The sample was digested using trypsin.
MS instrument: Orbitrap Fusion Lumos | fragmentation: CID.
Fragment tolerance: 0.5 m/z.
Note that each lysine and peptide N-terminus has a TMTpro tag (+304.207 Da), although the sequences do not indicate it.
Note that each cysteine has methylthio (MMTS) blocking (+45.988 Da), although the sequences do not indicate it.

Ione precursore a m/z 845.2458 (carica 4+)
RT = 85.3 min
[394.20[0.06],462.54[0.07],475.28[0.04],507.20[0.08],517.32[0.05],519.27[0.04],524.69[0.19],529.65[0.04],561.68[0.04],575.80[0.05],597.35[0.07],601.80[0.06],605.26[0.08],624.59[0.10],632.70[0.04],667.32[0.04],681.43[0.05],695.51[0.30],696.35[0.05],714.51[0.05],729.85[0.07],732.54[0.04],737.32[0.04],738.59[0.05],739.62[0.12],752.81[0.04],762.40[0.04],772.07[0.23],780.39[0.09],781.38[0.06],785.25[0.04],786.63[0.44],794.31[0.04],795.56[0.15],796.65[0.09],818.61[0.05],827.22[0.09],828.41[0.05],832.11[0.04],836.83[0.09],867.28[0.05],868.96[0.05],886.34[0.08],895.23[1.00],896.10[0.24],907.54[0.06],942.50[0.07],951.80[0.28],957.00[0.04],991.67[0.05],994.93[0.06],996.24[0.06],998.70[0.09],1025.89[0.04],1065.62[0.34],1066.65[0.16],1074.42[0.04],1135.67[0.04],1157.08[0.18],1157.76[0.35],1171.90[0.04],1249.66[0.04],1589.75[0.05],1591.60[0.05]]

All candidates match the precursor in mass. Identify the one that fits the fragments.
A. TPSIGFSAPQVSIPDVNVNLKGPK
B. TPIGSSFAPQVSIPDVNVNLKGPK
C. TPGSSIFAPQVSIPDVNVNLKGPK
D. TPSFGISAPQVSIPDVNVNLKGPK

It is D, TPSFGISAPQVSIPDVNVNLKGPK.

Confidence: 99%
Peak identities: 475.28 -> a2 | 605.26 -> y3 | 695.51 -> b11++ | 737.32 -> b4 | 772.07 -> y16+++ | 786.63 -> b13-H2O++ | 794.31 -> b5 | 795.56 -> b13++ or y17+++ | 895.23 -> y11++ | 907.54 -> b6 | 951.80 -> y12++ | 1065.62 -> b8 | 1066.65 -> b8 isotope | 1157.08 -> y16++ | 1589.75 -> b13